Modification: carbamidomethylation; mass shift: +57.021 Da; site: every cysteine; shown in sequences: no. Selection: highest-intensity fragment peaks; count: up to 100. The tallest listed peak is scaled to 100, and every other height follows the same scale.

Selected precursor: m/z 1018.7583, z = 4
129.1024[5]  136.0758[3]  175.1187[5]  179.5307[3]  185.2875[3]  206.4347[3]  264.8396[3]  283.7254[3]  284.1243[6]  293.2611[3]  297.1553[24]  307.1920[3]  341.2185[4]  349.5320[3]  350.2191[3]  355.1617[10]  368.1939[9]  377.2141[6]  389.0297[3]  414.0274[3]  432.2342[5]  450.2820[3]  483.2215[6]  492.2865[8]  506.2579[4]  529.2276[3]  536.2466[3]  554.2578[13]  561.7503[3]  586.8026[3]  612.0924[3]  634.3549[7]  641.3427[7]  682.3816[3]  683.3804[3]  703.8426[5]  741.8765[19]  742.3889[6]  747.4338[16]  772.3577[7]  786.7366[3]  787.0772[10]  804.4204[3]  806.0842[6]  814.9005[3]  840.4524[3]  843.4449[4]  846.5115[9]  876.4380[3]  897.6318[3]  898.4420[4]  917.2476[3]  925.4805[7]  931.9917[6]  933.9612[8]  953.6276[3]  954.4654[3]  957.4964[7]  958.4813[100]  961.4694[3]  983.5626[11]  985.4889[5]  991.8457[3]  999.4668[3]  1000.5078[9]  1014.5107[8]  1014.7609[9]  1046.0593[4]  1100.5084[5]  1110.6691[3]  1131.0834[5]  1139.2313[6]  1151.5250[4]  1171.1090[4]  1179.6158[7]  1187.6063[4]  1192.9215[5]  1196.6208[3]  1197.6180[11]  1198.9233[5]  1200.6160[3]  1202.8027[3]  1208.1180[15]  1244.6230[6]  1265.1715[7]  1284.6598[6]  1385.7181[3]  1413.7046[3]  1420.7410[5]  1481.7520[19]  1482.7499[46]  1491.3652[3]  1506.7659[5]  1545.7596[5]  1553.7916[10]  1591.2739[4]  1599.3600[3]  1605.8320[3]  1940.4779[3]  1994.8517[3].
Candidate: VLQHYQESDKGEELGPGNVQKEVSSSFDHVIKETTR selected as M+1
P(correct): 90%
Modified residues: none | Chemical formula: C175H276N50O62 | Theoretical neutral mass: 4069.9981 Da | Bonds covered: 20 of 35 | Source protein: Mitochondrial carrier homolog 2 (MTCH2, Q9Y6C9) | Position in protein: 91-126 | Protein's organism: Homo sapiens | Precursor neutral mass: 4071.004 Da (M+1 peak)
Assigned peaks: 136.0758 Imm-Y | 175.1187 y1 | 341.2185 b3 | 350.2191 int(HVI) | 368.1939 int(PGNV) | 377.2141 y3 | 492.2865 y8 2+ | 506.2579 y4 | 634.3549 y5 | 641.3427 b5 | 747.4338 y6 | 772.3577 b13 2+ | 786.7366 y21 3+ | 787.0772 y21 3+ iso1 | 843.4449 y23 3+ | 846.5115 y7 | 898.4420 b7 | 931.9917 y16 2+ | 983.5626 y8 | 985.4889 b8 | 1100.5084 b9 | 1131.0834 y20 2+ | 1171.1090 y21-NH3 2+ | 1179.6158 y21 2+ | 1208.1180 y22 2+ | 1413.7046 b26 2+ | 1506.7659 y13 | 1605.8320 y14

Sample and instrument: The sample analysed here came from Homo sapiens. Sample conditions: clinical group: histologically normal; time: fetal; material: ovary; extract: basic reversed-phase peptide fractionation; method: basic reversed-phase fractionation, LTQ Orbitrap Elite; fraction: 21. Digestion enzyme: trypsin. Fragmentation type: HCD.